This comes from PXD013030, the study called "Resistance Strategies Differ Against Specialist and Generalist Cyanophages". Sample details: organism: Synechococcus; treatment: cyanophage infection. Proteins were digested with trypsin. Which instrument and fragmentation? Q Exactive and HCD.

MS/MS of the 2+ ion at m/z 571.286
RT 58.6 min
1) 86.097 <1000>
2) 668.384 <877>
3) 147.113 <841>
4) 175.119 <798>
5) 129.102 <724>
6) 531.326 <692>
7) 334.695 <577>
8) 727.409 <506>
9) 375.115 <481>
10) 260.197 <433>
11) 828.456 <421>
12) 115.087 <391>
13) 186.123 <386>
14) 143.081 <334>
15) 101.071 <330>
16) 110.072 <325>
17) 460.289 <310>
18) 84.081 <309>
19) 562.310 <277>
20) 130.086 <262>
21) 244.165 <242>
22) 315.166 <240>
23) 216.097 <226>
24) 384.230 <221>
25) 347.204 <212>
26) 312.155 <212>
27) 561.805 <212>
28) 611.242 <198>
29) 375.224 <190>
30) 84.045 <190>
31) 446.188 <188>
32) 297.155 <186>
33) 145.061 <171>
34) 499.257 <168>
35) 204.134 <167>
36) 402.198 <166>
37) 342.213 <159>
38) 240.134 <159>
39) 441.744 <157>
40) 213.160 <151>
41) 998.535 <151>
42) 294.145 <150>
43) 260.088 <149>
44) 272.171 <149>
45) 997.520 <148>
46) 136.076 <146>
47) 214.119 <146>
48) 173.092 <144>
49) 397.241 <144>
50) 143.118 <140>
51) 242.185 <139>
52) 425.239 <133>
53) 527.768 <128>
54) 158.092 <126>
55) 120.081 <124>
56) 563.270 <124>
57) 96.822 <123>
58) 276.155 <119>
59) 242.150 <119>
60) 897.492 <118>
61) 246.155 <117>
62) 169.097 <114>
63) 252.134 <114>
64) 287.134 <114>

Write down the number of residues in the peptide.
11 residues long.

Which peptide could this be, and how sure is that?
SGDDVHALTAR (prob. 99%)

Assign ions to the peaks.
86.097: L/I immonium; 668.384: y6; 175.119: y1; 531.326: y5; 334.695: y6²⁺; 375.115: b4; 110.072: H immonium; 460.289: y4; 384.230: y7²⁺; 347.204: y3; 611.242: b6; 375.224: y7-H2O²⁺; 145.061: b2; 499.257: y9²⁺; 441.744: y8²⁺; 260.088: b3; 173.092: int. TA; 527.768: y10²⁺; 158.092: y1-NH3; 246.155: y2